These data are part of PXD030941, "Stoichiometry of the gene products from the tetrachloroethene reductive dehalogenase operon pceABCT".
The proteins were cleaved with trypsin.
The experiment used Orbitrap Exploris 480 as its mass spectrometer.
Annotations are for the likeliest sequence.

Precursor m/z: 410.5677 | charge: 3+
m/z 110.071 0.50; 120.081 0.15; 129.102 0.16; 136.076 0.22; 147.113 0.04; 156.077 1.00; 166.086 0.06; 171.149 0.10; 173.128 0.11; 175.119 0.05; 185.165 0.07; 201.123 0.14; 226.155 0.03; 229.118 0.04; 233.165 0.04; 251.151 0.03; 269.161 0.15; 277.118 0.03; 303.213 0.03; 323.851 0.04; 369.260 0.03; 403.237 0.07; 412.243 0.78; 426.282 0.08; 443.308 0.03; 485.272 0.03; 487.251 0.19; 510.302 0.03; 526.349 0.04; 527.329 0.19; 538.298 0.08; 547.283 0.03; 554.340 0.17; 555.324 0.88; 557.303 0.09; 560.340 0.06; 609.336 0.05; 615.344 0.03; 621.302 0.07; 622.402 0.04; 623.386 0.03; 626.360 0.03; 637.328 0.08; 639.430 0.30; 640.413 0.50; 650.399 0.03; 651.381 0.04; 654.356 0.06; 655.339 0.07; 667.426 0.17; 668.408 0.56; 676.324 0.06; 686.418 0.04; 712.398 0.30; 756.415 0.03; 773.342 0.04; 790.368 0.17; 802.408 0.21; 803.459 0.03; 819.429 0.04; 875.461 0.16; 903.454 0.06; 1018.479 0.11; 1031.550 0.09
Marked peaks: 147.113 y1; 487.251 y4; 712.398 y6; 875.461 y7; 1031.550 y9; 615.344 b6; 129.102 y1-H2O; 557.303 y10-NH3++; 412.243 b8-NH3++; 171.149 a2; 136.076 Imm-Y
Peptide call: VVGVYPKPNEK [98%]
Molecular formula: C57H92N14O16 | Theoretical neutral mass: 1228.6816 Da | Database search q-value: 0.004
Likely interfering peptide: VIDINEEDRK (3+, m/z 410.88): 303.213 y2; 547.283 y4; 676.324 y5; 790.368 y6; 903.454 y7; 1018.479 y8